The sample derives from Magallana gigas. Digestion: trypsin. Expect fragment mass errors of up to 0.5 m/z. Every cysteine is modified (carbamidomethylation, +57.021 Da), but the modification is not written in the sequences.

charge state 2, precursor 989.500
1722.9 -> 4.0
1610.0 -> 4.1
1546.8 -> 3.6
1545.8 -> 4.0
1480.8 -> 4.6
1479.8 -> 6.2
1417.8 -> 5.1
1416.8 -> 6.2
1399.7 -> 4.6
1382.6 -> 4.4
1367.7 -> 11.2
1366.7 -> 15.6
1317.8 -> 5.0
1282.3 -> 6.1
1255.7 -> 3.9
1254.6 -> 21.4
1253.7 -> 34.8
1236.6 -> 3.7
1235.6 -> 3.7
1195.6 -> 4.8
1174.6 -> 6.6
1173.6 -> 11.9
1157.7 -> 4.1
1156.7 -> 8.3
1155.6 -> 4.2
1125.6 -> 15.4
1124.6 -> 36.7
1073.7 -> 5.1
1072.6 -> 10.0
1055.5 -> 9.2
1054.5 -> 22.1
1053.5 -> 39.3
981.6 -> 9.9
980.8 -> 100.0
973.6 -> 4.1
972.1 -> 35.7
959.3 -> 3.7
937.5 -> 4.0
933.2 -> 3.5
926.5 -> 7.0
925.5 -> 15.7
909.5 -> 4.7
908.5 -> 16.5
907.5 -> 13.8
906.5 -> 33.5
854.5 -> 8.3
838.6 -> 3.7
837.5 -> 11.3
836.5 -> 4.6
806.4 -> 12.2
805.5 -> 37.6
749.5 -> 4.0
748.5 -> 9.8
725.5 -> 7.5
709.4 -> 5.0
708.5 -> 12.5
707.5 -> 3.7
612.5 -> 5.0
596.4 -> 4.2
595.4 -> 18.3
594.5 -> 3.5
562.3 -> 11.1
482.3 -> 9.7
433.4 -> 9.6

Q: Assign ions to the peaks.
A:
433.4 y4
562.3 y5 +E
748.5 y6 +W
805.5 y7 +G
906.5 y8 +T
1053.5 y9 +F
1124.6 y10 +A
1253.7 y11 +E
1366.7 y12 +L
1479.8 y13 +L
612.5 b5
725.5 b6 +L
854.5 b7 +E
925.5 b8 +A
1072.6 b9 +F
1173.6 b10 +T
1416.8 b12 +GW
1545.8 b13 +E
1235.6 y11-18
1236.6 y11-17
482.3 b4-17
594.5 b5-18
595.4 b5-17
707.5 b6-18
708.5 b6-17
836.5 b7-18
837.5 b7-17
908.5 b8-17
1155.6 b10-18
1156.7 b10-17
1399.7 b12-17
980.8 prec-18(2+)
596.4 b5-17 M+1
709.4 b6-17 M+1
749.5 y6 M+1
806.4 y7 M+1
838.6 b7-17 M+1
909.5 b8-17 M+1
926.5 b8 M+1
1054.5 y9 M+1
1073.7 b9 M+1
1125.6 y10 M+1
1157.7 b10-17 M+1
1174.6 b10 M+1
1254.6 y11 M+1
1367.7 y12 M+1
1417.8 b12 M+1
1480.8 y13 M+1
1546.8 b13 M+1

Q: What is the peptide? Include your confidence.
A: QQIELLEAFTGWETANK [99%]

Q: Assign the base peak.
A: m/z 980.8 = prec-18(2+); the whole peptide after loss of water.

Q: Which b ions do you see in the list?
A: b5, b6, b7, b8, b9, b10, b12 and b13.

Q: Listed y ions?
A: y4, y5, y6, y7, y8, y9, y10, y11, y12 and y13.